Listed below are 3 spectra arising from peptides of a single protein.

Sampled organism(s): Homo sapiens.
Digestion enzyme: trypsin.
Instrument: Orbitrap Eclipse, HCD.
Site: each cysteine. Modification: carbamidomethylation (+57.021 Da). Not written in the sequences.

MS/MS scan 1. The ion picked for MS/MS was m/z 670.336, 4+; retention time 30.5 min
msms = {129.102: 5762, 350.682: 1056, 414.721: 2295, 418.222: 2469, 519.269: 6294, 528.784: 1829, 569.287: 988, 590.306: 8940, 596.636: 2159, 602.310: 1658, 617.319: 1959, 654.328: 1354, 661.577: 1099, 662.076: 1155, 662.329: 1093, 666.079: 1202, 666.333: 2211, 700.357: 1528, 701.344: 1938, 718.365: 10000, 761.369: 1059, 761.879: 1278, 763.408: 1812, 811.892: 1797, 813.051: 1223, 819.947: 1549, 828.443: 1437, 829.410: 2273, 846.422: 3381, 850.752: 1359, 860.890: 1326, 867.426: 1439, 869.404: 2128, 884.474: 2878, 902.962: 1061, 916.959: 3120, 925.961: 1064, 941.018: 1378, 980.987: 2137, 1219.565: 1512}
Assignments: 350.682 is y6-H2O(2+), 418.222 is y3, 519.269 is y4, 528.784 is b9(2+), 590.306 is y5, 654.328 is b18(3+), 666.079 is precursor-NH3(4+), 666.333 is b12(2+), 700.357 is y6-H2O, 701.344 is y6-NH3, 718.365 is y6, 761.369 is y14(2+), 811.892 is y15(2+), 813.051 is y22(3+), 828.443 is b7, 846.422 is y7, 850.752 is y23(3+), 860.890 is y16-NH3(2+), 867.426 is b16(2+), 869.404 is y16(2+), 916.959 is b17(2+), 980.987 is b18(2+), 1219.565 is y11
Candidate: KLVDKEDIDTSSKGGCVQQATGWR 0.99

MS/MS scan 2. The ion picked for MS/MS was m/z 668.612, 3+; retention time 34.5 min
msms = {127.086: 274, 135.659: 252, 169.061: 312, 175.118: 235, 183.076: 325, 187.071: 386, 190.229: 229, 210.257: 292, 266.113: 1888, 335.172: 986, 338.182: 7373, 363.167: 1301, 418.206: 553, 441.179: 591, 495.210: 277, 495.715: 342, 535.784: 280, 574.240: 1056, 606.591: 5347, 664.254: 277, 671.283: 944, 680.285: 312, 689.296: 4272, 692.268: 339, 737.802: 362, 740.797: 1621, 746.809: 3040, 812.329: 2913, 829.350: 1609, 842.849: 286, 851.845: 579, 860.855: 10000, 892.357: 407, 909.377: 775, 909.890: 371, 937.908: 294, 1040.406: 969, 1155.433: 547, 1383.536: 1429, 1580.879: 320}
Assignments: 169.061 is b2-H2O, 175.118 is y1, 187.071 is b2, 266.113 is b3-H2O, 338.182 is y2, 363.167 is b4-H2O, 441.179 is PPMD internal, 574.240 is y15(3+), 606.591 is y16(3+), 671.283 is y5, 680.285 is y12-H2O(2+), 689.296 is y12(2+), 737.802 is y13-H2O(2+), 746.809 is y13(2+), 812.329 is y14(2+), 829.350 is y7, 851.845 is y15-H2O(2+), 860.855 is y15(2+), 909.377 is y16(2+), 1040.406 is y10-H2O
Candidate: EGPPMDYRGGDGTSMDYR 0.99

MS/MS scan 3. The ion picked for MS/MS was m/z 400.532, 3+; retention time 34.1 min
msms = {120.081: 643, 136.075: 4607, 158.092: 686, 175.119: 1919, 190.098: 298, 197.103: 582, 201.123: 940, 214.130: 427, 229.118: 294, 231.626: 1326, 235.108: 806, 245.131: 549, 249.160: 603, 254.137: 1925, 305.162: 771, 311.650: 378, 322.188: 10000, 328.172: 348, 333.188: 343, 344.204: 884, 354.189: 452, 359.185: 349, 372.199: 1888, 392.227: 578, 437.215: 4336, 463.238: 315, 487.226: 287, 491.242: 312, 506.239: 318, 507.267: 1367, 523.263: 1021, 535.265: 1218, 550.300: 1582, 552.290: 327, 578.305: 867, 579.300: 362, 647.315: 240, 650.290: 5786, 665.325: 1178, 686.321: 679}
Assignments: 120.081 is imm. F, 136.075 is imm. Y, 158.092 is y1-NH3, 175.119 is y1, 197.103 is b2-NH3, 201.123 is DL-CO internal, 214.130 is b2, 229.118 is DL internal, 305.162 is y2-NH3, 322.188 is y2, 344.204 is a4, 354.189 is b4-H2O, 372.199 is b4, 437.215 is y3, 507.267 is a5, 535.265 is b5, 550.300 is y4, 647.315 is y5-H2O, 650.290 is b6, 665.325 is y5
Candidate: GRGTYDLDFR 0.99

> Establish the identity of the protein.
RNA-binding protein 6 (RBM6, P78332).

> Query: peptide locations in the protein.
EGPPMDYRGGDGTSMDYR (129-146), GRGTYDLDFR (177-186), KLVDKEDIDTSSKGGCVQQATGWR (1042-1065).

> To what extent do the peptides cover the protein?
The covered part amounts to 52 of 1123 residues (5%).